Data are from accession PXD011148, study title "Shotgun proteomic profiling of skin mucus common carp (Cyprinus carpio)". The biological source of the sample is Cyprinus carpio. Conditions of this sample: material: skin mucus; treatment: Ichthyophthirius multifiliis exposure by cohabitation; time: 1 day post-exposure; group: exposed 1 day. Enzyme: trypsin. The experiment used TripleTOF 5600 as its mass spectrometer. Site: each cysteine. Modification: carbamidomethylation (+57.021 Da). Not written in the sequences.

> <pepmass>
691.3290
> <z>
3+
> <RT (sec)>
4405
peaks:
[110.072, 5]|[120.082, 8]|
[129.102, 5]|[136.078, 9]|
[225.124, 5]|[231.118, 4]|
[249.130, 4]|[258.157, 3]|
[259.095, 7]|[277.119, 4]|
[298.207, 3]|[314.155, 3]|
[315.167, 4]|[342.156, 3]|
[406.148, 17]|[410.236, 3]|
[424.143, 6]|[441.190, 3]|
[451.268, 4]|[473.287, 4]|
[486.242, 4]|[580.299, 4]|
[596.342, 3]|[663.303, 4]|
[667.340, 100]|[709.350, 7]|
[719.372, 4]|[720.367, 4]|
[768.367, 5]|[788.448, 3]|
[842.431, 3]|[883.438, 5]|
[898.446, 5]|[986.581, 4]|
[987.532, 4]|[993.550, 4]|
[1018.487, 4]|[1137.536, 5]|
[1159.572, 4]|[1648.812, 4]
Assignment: EFM(ox)ISDPRELEEEYLR 0.90
PTMs: oxidation on M3
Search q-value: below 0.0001
Protein match: Coactosin-like protein (LOC109108764, A0A8C2BAA8)
Protein positions: 122-137
Taxon: Cyprinus carpio
Residues the ladder does not order: E1-F2, S5-D6, P7-E11, Y14-R16
Fragment annotation: {"y10²⁺": 667.340, "b3-H2O": 406.148, "imm(Y)": 136.078, "imm(F)": 120.082, "y5": 709.350, "y14²⁺": 898.446, "y12²⁺": 768.367, "y3": 451.268, "y13": 1648.812, "b2": 277.119, "y4": 580.299}